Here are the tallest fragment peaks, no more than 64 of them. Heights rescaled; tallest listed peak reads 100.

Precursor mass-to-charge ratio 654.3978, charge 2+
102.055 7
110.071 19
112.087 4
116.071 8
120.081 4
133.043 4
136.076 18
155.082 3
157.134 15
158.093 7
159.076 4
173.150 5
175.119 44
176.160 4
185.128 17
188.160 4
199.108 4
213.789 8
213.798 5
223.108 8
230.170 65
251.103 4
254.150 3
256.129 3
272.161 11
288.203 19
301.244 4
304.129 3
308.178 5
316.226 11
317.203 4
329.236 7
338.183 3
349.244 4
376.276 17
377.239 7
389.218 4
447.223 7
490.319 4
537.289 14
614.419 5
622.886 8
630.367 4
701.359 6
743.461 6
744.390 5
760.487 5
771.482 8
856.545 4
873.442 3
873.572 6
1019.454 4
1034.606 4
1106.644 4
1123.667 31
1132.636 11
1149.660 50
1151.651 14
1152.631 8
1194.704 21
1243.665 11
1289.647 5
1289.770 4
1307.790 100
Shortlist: {"LASYLEK[TMT6plex]VR": "99%"}
PTMs: a TMT 6/10/11-plex tag on K7
Molecular formula: C57[13C]4H103N14[15N]O16
Matched intensity: 52%
Bonds covered: 7 of 8
Order taken from the database: E6-K7
Peak labels: 102.055 is immonium E, 112.087 is immonium R-NH3, 136.076 is immonium Y, 157.134 is a2, 158.093 is y1-NH3, 175.119 is y1, 185.128 is b2, 230.170 is whole tag, 254.150 is b3-H2O, 272.161 is b3, 614.419 is y3-NH3, 743.461 is y4-NH3, 760.487 is y4, 856.545 is y5-NH3, 873.572 is y5, 1034.606 is b7, 1106.644 is y7-NH3, 1123.667 is y7, 1194.704 is y8, 1307.790 is parent

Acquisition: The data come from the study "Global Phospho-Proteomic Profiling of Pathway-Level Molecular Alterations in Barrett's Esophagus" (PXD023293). Sampled organism(s): Homo sapiens. The sample: material: esophageal biopsy; multiplexed: Barrett's esophagus, paired adjacent normal and non-Barrett's control biopsies. Protein digestion was performed with trypsin. Acquired on Q Exactive HF-X. Peaks come from MaxQuant's processed lists, in which most multiply charged fragments are given as 1+.